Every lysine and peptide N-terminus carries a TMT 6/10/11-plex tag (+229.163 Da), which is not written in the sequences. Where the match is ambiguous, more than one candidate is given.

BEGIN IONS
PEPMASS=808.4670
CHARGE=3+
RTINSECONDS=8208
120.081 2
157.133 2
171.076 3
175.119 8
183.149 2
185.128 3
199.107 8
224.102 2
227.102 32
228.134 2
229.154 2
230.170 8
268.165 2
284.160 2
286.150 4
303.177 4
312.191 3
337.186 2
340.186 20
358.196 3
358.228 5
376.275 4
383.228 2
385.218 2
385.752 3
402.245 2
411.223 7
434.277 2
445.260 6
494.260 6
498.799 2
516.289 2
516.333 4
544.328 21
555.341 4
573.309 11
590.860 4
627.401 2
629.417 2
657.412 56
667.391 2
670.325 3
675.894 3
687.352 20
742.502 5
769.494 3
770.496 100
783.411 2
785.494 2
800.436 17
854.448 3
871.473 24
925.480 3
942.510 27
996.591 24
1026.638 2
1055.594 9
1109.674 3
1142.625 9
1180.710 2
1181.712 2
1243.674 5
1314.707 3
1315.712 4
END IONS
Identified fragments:
m/z 157.133: int(LA-CO)
m/z 175.119: y1
m/z 185.128: int(LA)
m/z 199.107: int(PE-CO)
m/z 227.102: int(PE)
m/z 228.134: int(LN)
m/z 230.170: tag ion
m/z 286.150: y2-NH3
m/z 303.177: y2
m/z 340.186: int(IPE)
m/z 358.228: b1
m/z 385.218: y3-NH3
m/z 402.245: y3
m/z 411.223: int(PELA)
m/z 445.260: b2
m/z 516.289: y4
m/z 516.333: a3
m/z 544.328: b3
m/z 573.309: y5
m/z 629.417: a4
m/z 657.412: b4
m/z 670.325: y6-NH3
m/z 687.352: y6
m/z 742.502: a5
m/z 770.496: b5
m/z 783.411: y7-NH3
m/z 800.436: y7
m/z 854.448: y8-NH3
m/z 871.473: y8
m/z 925.480: y9-NH3
m/z 942.510: y9
m/z 996.591: b7
m/z 1055.594: y10
m/z 1109.674: b8
m/z 1142.625: y11
m/z 1180.710: b9
m/z 1181.712: b9 isotope
m/z 1243.674: y12
m/z 1314.707: y13
m/z 1315.712: y13 isotope
Assignment: QSVLIPELATSLAALNGNVQR
How sure: 99%
Share of listed intensity explained: 88% | Cleavages seen: 19 of 20 | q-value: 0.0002 | Precursor neutral mass: 2422.379 Da

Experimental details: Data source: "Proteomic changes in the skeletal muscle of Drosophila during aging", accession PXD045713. Taxon: Drosophila melanogaster. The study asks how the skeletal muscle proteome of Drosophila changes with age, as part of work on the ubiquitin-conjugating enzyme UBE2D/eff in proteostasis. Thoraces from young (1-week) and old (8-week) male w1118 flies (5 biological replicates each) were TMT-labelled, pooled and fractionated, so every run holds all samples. The proteins were cleaved with trypsin. Spectra were recorded on Orbitrap Fusion using HCD fragmentation.